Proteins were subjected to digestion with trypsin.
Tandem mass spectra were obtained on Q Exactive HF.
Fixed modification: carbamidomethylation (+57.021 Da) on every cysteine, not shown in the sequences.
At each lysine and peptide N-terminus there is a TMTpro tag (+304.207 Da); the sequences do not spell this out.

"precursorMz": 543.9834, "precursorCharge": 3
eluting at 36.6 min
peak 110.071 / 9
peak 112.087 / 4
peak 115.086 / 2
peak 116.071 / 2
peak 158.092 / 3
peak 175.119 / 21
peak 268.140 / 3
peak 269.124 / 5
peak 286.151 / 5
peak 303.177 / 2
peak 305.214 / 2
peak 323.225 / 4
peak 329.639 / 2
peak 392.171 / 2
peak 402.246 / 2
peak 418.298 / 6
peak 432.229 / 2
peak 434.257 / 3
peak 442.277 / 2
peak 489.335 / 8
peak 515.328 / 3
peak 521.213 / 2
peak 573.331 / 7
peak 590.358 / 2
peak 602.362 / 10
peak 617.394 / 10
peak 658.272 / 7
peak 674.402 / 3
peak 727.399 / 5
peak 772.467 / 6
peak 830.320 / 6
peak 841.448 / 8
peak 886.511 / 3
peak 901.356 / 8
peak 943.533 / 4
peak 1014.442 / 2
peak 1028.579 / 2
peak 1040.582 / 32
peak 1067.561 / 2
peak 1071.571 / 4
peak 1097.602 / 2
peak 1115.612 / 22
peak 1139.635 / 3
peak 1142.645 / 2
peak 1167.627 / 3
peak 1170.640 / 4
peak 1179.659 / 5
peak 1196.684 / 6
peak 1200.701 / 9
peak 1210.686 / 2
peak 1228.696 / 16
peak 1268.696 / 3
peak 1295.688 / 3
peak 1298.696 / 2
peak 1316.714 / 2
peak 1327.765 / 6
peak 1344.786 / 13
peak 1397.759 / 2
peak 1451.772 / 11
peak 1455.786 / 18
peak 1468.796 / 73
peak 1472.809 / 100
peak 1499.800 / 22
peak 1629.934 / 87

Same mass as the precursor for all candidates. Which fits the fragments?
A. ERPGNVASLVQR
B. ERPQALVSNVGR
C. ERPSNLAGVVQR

The peptide is ERPGNVASLVQR (A). Number of matched b and y ions: 16 for A, 7 for B and 10 for C.

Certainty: very high, 99%
Explained peaks: {"112.087": "imm. R-NH3", "158.092": "y(1)-NH3", "175.119": "y(1)", "269.124": "internal PGN", "286.151": "y(2)-NH3", "303.177": "y(2)", "305.214": "whole tag", "402.246": "y(3)", "434.257": "b(1)", "515.328": "y(4)", "573.331": "b(2)-NH3", "590.358": "b(2)", "602.362": "y(5)", "727.399": "b(4)-NH3", "772.467": "y(7)", "841.448": "b(5)-NH3", "886.511": "y(8)", "943.533": "y(9)", "1028.579": "b(7)", "1040.582": "y(10)", "1097.602": "b(8)-H2O", "1115.612": "b(8)", "1179.659": "y(11)-NH3", "1196.684": "y(11)", "1200.701": "a(9)", "1210.686": "b(9)-H2O", "1228.696": "b(9)", "1327.765": "b(10)", "1629.934": "precursor"}
Probable co-eluting peptide: LAQIAGDHECGR, charge 3, m/z 544.28; its peaks: y(3) 392.171, b(2) 489.335, y(4) 521.213, b(3) 617.394, y(5) 658.272, y(7) 830.320, y(8) 901.356, y(9) 1014.442